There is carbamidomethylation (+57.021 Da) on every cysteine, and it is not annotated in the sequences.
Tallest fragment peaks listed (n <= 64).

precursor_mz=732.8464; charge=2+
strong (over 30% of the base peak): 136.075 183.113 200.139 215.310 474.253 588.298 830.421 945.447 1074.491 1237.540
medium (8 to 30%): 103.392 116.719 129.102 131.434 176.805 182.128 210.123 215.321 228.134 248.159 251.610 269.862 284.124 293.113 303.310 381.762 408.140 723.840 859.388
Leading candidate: QVYEDLENPETK
Conf.: 0.99
Alternatives: none in contention
Modifications: none
Chemical formula: C63H97N15O25
Calculated monoisotopic mass: 1463.6780 Da
Mass error: +0.2 ppm
Intensity explained: 61%
Cleavages seen: 7 of 11
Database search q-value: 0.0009
From protein: Hemicentin-2 (Hmcn2, A0A2B4REK5)
Location: 1127-1138
Precursor neutral mass: 1463.678 Da
Residues the ladder does not order: Q1-V2, L6-E7, P9-E10, T11-K12
Labelled peaks: {"imm. Y": 136.075, "y4+": 474.253, "a2+": 200.139, "y8+": 945.447, "y5+": 588.298, "y9+": 1074.491, "y7+": 830.421, "b2+": 228.134, "int(YE)": 293.113, "b2-H2O+": 210.123, "y2+": 248.159, "precursor-H2O++": 723.840, "y1-H2O+": 129.102, "int(YED)": 408.140}

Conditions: Organism(s): Stylophora pistillata. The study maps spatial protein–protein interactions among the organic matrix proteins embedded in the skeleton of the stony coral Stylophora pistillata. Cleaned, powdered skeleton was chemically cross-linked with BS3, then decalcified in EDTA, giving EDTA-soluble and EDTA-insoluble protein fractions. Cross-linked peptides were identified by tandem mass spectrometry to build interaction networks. Recorded for this sample: material: skeleton (cleaned skeletal powder); treatment: BS3 cross-linking; extract: EDTA-soluble skeletal organic matrix. Protein cleavage by trypsin. The peptides were measured on Q Exactive HF.